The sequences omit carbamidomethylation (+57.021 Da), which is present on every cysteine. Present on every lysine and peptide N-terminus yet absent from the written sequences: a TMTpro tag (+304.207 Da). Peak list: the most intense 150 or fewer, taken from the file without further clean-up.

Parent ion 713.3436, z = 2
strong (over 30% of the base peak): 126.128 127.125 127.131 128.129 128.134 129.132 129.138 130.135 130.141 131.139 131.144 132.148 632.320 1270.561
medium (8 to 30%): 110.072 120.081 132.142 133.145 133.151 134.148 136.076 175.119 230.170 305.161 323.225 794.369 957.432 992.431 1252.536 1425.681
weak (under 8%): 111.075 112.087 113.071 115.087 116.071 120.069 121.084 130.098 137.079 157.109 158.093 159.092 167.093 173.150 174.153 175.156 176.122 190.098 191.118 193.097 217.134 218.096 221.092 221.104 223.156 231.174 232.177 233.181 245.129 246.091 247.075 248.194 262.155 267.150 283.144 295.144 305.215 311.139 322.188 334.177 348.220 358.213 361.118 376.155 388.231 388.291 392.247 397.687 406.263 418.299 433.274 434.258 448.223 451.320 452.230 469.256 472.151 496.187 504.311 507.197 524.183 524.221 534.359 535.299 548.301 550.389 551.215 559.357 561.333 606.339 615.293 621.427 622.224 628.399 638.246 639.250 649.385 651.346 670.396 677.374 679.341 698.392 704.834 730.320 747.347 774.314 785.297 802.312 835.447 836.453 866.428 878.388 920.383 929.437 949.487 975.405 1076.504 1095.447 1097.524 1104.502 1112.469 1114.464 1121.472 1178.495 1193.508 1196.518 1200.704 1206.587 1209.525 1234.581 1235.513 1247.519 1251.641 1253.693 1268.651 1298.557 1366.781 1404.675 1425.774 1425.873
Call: ENMDYFFR, 99%
Modified residues: only the fixed ones
Elemental formula: C59[13C]7H93N13[15N]2O18S
Monoisotopic mass: 1424.6719 Da
Mass error: +0.5 ppm
Bonds covered: 7 of 7
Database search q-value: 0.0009
From protein: Titin (TTN, A0A9F5I8Y1)
Taxon: Python bivittatus
Peaks accounted for: immonium R-NH3 = 112.09; immonium F = 120.08; immonium F isotope = 121.08; tag reporter = 126.13; tag reporter = 127.13; tag reporter = 127.13; tag reporter = 128.13; tag reporter = 128.13; tag reporter = 129.13; tag reporter = 129.14; tag reporter = 130.14; tag reporter = 130.14; tag reporter = 131.14; tag reporter = 131.14; tag reporter = 132.14; tag reporter = 132.15; tag reporter = 133.15; tag reporter = 133.15; tag reporter = 134.15; immonium Y = 136.08; immonium Y isotope = 137.08; y1-H2O = 157.11; y1-NH3 = 158.09; y1 = 175.12; y1 isotope = 176.12; int(NM-CO) = 218.10; int(NM) = 246.09; int(MD) = 247.08; int(FF-CO) = 267.15; int(YF-CO) = 283.14; int(FF) = 295.14; y2-NH3 = 305.16; cleaved tag = 305.22; int(YF) = 311.14; y2 = 322.19; int(NMD) = 361.12; a1 = 406.26; b1 = 434.26; y3-NH3 = 452.23; y3 = 469.26; int(NMDY) = 524.18; b2 = 548.30; y4-NH3 = 615.29; y4 = 632.32; a3 = 651.35; b3 = 679.34; precursor-NH3(2+) = 704.83; y5-NH3 = 730.32; y5 = 747.35; b4 = 794.37; y6 = 878.39; a5 = 929.44; b5 = 957.43; y7-NH3 = 975.41; y7 = 992.43; a6 = 1076.50; b6 = 1104.50; precursor = 1425.68

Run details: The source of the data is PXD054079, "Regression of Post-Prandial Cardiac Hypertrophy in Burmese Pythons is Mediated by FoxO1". The biological material was derived from Python bivittatus. Experimental condition: material: heart ventricle tissue; mixed: pooled feeding timepoints (TMT multiplex). Proteolysis was carried out with trypsin. The spectra were recorded on Q Exactive HF-X. Fragment m/z values are singly charged equivalents where a charge could be assigned, and as recorded otherwise.